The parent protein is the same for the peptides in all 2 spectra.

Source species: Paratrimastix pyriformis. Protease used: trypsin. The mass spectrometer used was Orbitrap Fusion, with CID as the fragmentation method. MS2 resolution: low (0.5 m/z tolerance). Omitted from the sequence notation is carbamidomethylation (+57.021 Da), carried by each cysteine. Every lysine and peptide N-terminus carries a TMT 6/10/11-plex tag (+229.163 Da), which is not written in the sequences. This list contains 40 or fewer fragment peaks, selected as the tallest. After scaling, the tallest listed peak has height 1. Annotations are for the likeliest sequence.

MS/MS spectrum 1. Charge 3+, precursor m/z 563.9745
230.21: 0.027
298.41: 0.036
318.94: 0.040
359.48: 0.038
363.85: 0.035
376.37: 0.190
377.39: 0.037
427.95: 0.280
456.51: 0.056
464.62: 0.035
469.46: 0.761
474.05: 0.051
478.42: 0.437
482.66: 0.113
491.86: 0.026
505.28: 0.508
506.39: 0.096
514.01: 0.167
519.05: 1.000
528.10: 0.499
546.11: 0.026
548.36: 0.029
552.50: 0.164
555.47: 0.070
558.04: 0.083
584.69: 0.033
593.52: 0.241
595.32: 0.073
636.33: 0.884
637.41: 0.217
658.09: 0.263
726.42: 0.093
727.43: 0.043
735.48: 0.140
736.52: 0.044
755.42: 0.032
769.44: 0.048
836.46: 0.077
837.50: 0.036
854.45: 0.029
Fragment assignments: 376.37 -> y1, 505.28 -> y2, 636.33 -> y3, 735.48 -> y4, 482.66 -> y6++, 548.36 -> y7++, 595.32 -> b3, 726.42 -> b4, 363.85 -> b4++, 854.45 -> b5, 427.95 -> b5++, 478.42 -> b6++, 528.10 -> b7++, 593.52 -> b8++, 658.09 -> b9++, 469.46 -> b6-H2O++, 519.05 -> b7-H2O++, 558.04 -> prec-H2O+++, 377.39 -> y1 M+1, 506.39 -> y2 M+1, 637.41 -> y3 M+1, 727.43 -> b4 M+1, 736.52 -> y4 M+1
Peptide call: DHLMQTVMEK
How sure: almost certain, 99%

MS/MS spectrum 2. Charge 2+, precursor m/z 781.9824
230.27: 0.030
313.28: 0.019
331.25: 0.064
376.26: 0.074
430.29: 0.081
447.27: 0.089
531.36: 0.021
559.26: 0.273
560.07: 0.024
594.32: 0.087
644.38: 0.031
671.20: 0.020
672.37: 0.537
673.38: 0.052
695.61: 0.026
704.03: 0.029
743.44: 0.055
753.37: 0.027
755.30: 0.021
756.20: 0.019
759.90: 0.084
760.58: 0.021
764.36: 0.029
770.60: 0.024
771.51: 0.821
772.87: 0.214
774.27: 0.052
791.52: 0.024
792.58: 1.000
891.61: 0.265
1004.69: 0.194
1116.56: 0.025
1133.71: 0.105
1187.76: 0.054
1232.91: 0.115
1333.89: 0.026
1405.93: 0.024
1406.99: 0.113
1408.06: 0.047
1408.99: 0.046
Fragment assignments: 376.26 -> y1, 447.27 -> y2, 594.32 -> y3, 695.61 -> y4, 792.58 -> y5, 891.61 -> y6, 1004.69 -> y7, 1133.71 -> y8, 1232.91 -> y9, 331.25 -> b1, 430.29 -> b2, 559.26 -> b3, 672.37 -> b4, 771.51 -> b5, 1187.76 -> b9, 753.37 -> b5-H2O, 531.36 -> a3, 644.38 -> a4, 743.44 -> a5, 772.87 -> prec-H2O++, 560.07 -> b3 M+1, 673.38 -> b4 M+1
Peptide call: TVELVPTFAK
How sure: almost certain, 99%

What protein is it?
Hsp70-Hsp90 organizing protein 2 (PAPYR_10873, A0ABQ8U510).

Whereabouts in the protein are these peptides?
TVELVPTFAK (64-73), DHLMQTVMEK (701-710).

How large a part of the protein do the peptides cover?
Residues covered: 20; residues in the protein: 780; coverage: 3%.